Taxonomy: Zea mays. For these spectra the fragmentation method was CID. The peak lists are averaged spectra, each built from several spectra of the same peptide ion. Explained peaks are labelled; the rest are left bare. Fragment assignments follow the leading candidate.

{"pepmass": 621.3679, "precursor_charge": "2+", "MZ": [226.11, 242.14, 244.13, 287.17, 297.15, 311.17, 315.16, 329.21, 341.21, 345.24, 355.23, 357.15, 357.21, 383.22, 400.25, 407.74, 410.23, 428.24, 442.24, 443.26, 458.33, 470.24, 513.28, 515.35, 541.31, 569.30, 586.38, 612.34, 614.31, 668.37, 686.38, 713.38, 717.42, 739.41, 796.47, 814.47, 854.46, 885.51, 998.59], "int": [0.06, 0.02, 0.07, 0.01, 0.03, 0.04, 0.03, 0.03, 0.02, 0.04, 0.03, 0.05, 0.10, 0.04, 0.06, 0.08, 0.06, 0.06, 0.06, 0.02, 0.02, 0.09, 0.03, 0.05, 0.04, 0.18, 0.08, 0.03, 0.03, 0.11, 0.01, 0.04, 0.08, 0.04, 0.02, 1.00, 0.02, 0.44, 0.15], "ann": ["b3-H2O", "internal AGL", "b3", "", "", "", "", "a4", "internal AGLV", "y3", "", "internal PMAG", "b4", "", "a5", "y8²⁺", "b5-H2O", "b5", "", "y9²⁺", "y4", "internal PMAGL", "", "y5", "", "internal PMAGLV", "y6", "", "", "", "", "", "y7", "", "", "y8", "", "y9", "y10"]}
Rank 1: GSVLAPMAGLVVK
Confidence: 99%
Lower-ranked matches: none found
Modified residues: none; Calculated mass: 1240.7213 Da; Intensity explained: 82%; Backbone bonds with an ion: 8 of 12; Order not fixed by the main ion series: G1-V3, V11-K13